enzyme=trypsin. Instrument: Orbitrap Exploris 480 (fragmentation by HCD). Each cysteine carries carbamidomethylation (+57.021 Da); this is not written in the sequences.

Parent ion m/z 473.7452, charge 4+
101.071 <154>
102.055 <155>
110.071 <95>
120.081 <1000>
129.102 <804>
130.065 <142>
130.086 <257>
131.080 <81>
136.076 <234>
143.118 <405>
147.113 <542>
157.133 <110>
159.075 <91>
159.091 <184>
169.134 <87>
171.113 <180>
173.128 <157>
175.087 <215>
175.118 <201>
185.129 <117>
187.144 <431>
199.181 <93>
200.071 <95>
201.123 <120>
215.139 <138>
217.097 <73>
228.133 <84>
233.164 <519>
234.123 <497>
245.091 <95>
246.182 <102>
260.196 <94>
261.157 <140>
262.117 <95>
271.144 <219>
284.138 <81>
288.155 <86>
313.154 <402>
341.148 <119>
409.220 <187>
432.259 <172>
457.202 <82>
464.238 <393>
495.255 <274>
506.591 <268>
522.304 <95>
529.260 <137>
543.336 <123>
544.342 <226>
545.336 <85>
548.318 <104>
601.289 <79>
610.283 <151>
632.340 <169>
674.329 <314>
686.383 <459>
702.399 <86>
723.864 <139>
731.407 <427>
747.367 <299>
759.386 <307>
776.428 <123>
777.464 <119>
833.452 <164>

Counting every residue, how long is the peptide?
The peptide has 16 residues.

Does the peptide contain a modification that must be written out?
No reportable modification.

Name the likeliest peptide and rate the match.
NFIAVKDDNKDAEWVK
Reliability: 99%
Not ruled out: -

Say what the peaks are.
ion	m/z
immonium F	120.081
y1-H2O	129.102
y1	147.113
a2	234.123
y11^2	674.329
y13^2	759.386
y6	747.367
y8^2	495.255
y13^3	506.591
y1-NH3	130.086
immonium W	159.091
y3	432.259
y5	632.340
immonium E	102.055
y10^2	610.283
y12^2	723.864
y2	246.182
b2	262.117
b2-NH3	245.091

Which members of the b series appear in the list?
b2.

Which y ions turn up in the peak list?
y1, y2, y3, y5, y6, y8, y10, y11, y12 and y13.

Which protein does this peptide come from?
Lipoprotein (pRL90303, Q1M8D9, Rhizobium johnstonii), residues 237 to 252; number of other genes with the same peptide: 7.